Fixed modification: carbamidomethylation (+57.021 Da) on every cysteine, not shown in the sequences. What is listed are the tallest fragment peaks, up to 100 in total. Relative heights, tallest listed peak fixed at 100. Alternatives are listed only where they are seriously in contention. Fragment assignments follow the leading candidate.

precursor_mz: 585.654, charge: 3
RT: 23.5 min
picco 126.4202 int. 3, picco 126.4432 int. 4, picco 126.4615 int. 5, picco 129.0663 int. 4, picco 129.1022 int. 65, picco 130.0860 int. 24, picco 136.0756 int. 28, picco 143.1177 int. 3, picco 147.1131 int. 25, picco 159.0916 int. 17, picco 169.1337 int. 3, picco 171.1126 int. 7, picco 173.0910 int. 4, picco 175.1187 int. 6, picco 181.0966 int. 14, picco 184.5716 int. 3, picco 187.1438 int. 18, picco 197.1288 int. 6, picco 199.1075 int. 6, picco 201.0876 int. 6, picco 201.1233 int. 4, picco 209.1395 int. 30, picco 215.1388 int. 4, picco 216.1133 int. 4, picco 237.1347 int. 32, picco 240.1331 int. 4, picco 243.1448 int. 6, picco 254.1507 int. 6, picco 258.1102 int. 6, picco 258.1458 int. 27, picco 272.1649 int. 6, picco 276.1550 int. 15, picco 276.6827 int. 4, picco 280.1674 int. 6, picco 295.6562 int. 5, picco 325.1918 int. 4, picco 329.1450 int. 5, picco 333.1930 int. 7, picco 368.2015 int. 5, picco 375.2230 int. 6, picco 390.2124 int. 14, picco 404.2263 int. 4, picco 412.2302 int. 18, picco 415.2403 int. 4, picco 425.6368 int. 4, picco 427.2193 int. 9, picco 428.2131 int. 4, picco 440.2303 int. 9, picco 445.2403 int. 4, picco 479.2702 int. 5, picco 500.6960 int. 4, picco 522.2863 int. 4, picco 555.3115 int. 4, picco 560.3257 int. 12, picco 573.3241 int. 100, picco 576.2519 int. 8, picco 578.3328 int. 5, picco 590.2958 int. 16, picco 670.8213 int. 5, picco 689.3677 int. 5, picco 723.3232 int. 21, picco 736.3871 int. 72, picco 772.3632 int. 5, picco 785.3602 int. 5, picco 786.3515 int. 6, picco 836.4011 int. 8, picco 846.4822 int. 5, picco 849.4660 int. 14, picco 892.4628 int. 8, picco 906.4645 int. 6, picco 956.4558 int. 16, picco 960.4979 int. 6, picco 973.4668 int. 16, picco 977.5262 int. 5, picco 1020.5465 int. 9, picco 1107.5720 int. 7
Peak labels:
147.1131,y1 +K
276.1550,y2 +E
375.2230,y3 +V
573.3241,y5 +PT
736.3871,y6 +Y
849.4660,y7 +I
977.5262,y8 +Q
237.1347,b2 +HV
479.2702,b4 +NK
578.3328,b5 +V
325.1918,b6++ +A
906.4645,b8 +EQ
129.1022,y1-H2O
130.0860,y1-NH3
258.1458,y2-H2O
555.3115,y5-H2O
960.4979,y8-NH3
560.3257,b5-H2O
209.1395,a2
143.1177,internal VA-CO
171.1126,internal VA
173.0910,internal AE-CO
181.0966,internal PT-H2O
199.1075,internal PT
201.0876,internal AE
201.1233,internal TV
243.1448,internal NK
258.1102,internal EQ
329.1450,internal AEQ
427.2193,internal PTVE
428.2131,internal VAEQ
136.0756,imm(Y)
Hits:
1. HVNKVAEQIYPTVEK | high
Calculated monoisotopic mass: 1753.9363 Da | Share of listed intensity explained: 63% | Backbone bonds with an ion: 11 of 14 | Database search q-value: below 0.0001 | Observed mass: 1753.940 Da | Order taken from the database: H1-V2, N3-K4, P11-T12

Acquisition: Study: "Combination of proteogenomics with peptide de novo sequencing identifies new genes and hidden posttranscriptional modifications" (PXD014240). Sampled organism(s): Sordaria macrospora. Sample details: strain: R19027 (wild type); genotype: wild type; genome: PRJNA391581; material: mycelium; time: 7 days; medium: BMM liquid medium; method: trypsin digestion, pH 8. Proteins were proteolysed with trypsin.